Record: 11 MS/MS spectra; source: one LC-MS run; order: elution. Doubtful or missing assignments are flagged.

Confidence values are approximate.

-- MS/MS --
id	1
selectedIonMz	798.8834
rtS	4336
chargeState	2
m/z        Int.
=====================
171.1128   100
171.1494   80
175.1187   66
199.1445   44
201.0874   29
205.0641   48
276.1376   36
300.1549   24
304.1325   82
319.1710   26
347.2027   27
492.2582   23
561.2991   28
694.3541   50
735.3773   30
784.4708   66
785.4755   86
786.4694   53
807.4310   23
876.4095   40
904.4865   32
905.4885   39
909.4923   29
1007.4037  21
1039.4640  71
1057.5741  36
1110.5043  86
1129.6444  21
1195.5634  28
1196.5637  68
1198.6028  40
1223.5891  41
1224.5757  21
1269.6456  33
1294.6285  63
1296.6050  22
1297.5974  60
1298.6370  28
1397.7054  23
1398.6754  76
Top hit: VAETGDDTIFEVSGR with an M+1 precursor
Chance of being right: 0.99
Chemical formula: C67H106N18O27
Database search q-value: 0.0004
Protein match: Large ribosomal subunit assembly factor BipA (bipA, Q1LLS3)
Species: Cupriavidus metallidurans
Fragment matches:
mz,ion
171.1128,b2
1196.5637,y11 13C
175.1187,y1
1297.5974,y12 13C
694.3541,y6
1195.5634,y11
319.1710,y3
300.1549,b3
807.4310,y7
1296.6050,y12

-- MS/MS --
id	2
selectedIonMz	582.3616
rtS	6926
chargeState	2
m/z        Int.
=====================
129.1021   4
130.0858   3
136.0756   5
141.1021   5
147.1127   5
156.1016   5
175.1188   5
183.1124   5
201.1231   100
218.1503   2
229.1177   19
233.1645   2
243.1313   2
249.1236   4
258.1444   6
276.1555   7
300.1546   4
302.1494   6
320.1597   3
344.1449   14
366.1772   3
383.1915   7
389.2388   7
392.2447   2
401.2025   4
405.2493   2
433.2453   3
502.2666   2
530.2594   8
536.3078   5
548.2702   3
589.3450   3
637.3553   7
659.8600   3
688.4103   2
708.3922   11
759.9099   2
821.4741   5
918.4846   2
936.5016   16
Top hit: IDHILAGLIAK
Chance of being right: 0.30
Other possibilities: none of these - 0.70
Fragment matches:
mz,ion
201.1231,a2
229.1177,b2
147.1127,y1
129.1021,y1-H2O
130.0858,y1-NH3
366.1772,b3
218.1503,y2

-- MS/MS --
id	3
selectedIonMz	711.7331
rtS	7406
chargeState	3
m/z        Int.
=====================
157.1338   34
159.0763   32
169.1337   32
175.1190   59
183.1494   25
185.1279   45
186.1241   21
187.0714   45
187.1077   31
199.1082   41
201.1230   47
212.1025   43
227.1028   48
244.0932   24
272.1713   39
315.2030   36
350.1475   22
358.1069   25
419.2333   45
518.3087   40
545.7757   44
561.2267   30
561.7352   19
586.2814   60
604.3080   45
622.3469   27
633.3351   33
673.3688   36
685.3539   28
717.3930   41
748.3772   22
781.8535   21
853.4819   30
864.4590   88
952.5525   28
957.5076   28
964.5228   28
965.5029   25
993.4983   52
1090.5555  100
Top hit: PIANVANVANVIAVNPNFPAK
Chance of being right: 0.40
Other possibilities: none of these - 0.60
Fragment matches:
mz,ion
201.1230,y2-NH3
673.3688,y6
315.2030,y3
957.5076,y9
964.5228,b10
183.1494,a2

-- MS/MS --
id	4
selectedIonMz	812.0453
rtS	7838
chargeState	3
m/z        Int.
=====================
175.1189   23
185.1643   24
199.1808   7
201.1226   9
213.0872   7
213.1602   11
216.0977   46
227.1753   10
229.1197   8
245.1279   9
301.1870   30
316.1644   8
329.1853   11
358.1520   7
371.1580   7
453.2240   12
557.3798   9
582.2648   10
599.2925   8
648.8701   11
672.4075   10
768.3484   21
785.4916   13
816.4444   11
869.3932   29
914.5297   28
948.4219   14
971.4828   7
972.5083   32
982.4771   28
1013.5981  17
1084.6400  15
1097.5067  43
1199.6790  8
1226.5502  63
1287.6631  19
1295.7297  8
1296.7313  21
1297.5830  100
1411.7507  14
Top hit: (cam)-HYLQFSDLSADEYEYLLDR
Chance of being right: 0.25
Other possibilities: H(cam)YLQFSDLSADEYEYLLDR - 0.10; none of these - 0.65
Too few site-determining ions to place the modification firmly.
Fragment matches (best match):
mz,ion
175.1189,y1
948.4219,b7
453.2240,b3-H2O
582.2648,b4-NH3
599.2925,b4
358.1520,b2
971.4828,y7

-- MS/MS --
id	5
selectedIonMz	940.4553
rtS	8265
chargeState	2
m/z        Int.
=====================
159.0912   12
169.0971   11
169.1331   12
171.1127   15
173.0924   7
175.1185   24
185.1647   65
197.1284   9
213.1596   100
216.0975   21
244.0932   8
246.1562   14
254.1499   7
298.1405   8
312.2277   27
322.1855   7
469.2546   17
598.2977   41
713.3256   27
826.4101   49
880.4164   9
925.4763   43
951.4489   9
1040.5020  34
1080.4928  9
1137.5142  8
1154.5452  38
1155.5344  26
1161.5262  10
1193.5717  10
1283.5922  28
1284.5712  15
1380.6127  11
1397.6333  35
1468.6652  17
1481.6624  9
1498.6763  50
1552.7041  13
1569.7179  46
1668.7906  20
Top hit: TNPVGSMLEAFGVDTDAR
Chance of being right: 0.90
Chemical formula: C79H126N22O29S
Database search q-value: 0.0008
Protein match: Glutamate synthase, 4Fe-4S protein, small subunit (gltD, Q1LI92)
Species: Cupriavidus metallidurans
Fragment matches:
mz,ion
175.1185,y1
216.0975,b2
1468.6652,y14
246.1562,y2
1193.5717,y11
951.4489,y9
1080.4928,y10
880.4164,y8

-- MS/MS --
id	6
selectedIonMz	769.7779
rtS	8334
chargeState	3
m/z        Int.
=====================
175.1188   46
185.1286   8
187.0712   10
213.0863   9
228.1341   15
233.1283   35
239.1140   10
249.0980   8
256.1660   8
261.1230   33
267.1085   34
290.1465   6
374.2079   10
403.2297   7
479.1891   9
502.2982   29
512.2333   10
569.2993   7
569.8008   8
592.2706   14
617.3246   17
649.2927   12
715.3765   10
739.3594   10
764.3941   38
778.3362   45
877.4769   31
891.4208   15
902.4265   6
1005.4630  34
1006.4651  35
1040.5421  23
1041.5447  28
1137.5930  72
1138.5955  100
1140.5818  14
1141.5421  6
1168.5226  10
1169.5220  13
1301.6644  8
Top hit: AIAILQQIGWVTLK(cam)PGTDAVR
Chance of being right: 0.25
Other possibilities: none of these - 0.75
Fragment matches:
mz,ion
175.1188,y1
715.3765,y7
185.1286,b2
256.1660,b3

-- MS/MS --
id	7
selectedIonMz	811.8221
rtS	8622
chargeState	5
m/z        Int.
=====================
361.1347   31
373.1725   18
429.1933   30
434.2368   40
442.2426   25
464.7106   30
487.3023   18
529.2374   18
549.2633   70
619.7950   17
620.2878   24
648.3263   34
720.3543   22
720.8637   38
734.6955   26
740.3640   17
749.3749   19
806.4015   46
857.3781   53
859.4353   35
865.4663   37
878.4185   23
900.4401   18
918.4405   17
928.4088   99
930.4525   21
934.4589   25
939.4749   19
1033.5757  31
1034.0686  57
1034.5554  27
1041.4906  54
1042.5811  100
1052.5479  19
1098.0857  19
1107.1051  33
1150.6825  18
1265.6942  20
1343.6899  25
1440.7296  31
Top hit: IRGN(deam)GGDGEAIQSIASSDIEPFLIRPLVVDQGTVDTSAR
Chance of being right: 0.85
Other possibilities: none of these - 0.15
Chemical formula: C173H284N50O62
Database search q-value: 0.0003
Protein match: LysM domain-containing protein (Rmet_3566, Q1LHD8)
Species: Cupriavidus metallidurans
Fragment matches:
mz,ion
1042.5811,y19 2+
928.4088,b10
549.2633,y5
1034.0686,y19-NH3 2+
1041.4906,b11
857.3781,b9
806.4015,y8
434.2368,y4
720.8637,b15 2+
648.3263,y6
1107.1051,y20 2+
1033.5757,y19-H2O 2+
361.1347,int ASSD
1440.7296,b15
429.1933,b9 2+
464.7106,b10 2+
934.4589,y9
1343.6899,y25 2+
442.2426,b4
620.2878,b13-NH3 2+
749.3749,y7
1098.0857,y20-H2O 2+
373.1725,int GTVD
619.7950,b13-H2O 2+

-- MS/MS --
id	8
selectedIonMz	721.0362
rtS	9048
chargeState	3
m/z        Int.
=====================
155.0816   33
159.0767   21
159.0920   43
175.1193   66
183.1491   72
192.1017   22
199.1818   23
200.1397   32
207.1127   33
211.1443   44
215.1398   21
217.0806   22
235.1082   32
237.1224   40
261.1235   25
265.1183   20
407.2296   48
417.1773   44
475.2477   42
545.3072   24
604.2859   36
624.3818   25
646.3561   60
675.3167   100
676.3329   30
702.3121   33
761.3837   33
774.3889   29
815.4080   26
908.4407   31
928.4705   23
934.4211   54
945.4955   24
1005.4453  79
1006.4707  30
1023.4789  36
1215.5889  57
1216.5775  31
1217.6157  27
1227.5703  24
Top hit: YDGNLGVILPIAC(cam)VAEWNR with an M+1 precursor
Chance of being right: 0.90
Chemical formula: C97H150N26O28S
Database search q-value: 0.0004
Protein match: N-carbamoyl-L-amino-acid amidohydrolase (Rmet_3443, Q1LHR1)
Species: Cupriavidus metallidurans
Fragment matches:
mz,ion
675.3167,y5
1005.4453,y8
183.1491,int LP-CO
175.1193,y1
1215.5889,y10
934.4211,y7
211.1443,int LP
159.0920,imm W
475.2477,y3
604.2859,y4
702.3121,b7-NH3
774.3889,y6
815.4080,b8-NH3
945.4955,b9
928.4705,b9-NH3

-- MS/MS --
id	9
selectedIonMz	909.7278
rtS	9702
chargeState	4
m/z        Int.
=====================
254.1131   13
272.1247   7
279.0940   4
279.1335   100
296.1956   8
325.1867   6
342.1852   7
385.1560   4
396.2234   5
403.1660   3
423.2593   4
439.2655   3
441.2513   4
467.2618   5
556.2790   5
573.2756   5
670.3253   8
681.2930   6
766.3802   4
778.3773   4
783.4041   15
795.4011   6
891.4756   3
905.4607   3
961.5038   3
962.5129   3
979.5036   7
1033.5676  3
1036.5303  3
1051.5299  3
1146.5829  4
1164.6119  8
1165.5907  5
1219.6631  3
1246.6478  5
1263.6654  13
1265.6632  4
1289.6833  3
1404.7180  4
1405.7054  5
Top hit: VTIIEFSDYVQPNLALADGAIDANAFQHVVYLK with an M+1 precursor
Chance of being right: 0.60
Other possibilities: none of these - 0.40
Fragment matches:
mz,ion
296.1956,b3-H2O
423.2593,y3
1404.7180,y12
1033.5676,y8
905.4607,b8
1289.6833,y11

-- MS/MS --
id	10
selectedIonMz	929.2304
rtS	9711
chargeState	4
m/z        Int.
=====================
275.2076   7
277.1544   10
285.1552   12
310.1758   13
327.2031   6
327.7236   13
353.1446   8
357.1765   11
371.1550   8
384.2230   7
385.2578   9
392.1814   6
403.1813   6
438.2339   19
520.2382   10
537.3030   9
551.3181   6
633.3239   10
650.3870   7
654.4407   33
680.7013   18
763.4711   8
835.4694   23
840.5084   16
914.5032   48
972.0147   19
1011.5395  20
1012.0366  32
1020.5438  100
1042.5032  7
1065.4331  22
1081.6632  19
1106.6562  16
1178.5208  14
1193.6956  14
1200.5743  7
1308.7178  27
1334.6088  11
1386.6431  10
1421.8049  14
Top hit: YLDQISDDDIVGLNIPN(deam)GTPLVYELDADLRPLR
Chance of being right: 0.90
Chemical formula: C165H261N41O56
Protein match: 2,3-bisphosphoglycerate-dependent phosphoglycerate mutase (gpmA, Q1LRT9)
Species: Cupriavidus metallidurans
Fragment matches:
mz,ion
1020.5438,y18 2+
914.5032,y16 2+
654.4407,y5
1012.0366,y18-NH3 2+
835.4694,y14 2+
1065.4331,b9
1011.5395,y18-H2O 2+
972.0147,y17 2+
680.7013,y18 3+
840.5084,y7
1178.5208,b10
327.7236,y5 2+
285.1552,int GLN
357.1765,int LDQ
1334.6088,b12
633.3239,b5
520.2382,b4
277.1544,b2
385.2578,y3
371.1550,int PN(deam)GT
384.2230,int VGLN
392.1814,b3

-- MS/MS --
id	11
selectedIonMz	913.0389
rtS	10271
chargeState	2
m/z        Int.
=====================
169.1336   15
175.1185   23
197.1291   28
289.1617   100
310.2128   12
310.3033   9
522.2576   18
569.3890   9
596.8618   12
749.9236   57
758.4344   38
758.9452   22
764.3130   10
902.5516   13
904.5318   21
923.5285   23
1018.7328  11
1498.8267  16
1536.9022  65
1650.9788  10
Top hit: PVLPPELRPLVPLDGGR
Chance of being right: 0.90
Chemical formula: C84H141N23O22
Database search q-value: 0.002
Protein match: DNA-directed RNA polymerase subunit beta' (rpoC, Q1LI21)
Species: Cupriavidus metallidurans
Fragment matches:
mz,ion
289.1617,y3
1536.9022,b14
749.9236,y14-NH3 2+
758.4344,y14 2+
197.1291,b2
923.5285,y9
175.1185,y1
904.5318,parent-NH3 2+
1498.8267,y14-NH3
169.1336,a2
902.5516,b8
596.8618,y11 2+
310.2128,b3
1650.9788,b16

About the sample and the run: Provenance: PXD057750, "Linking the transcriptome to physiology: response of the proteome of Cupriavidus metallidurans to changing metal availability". Species of origin: Cupriavidus metallidurans CH34. Experimental condition: medium: Tris-buffered mineral salt medium with sodium gluconate. Enzymatic digestion was performed using trypsin. Measured on Orbitrap Exploris 480 (HCD).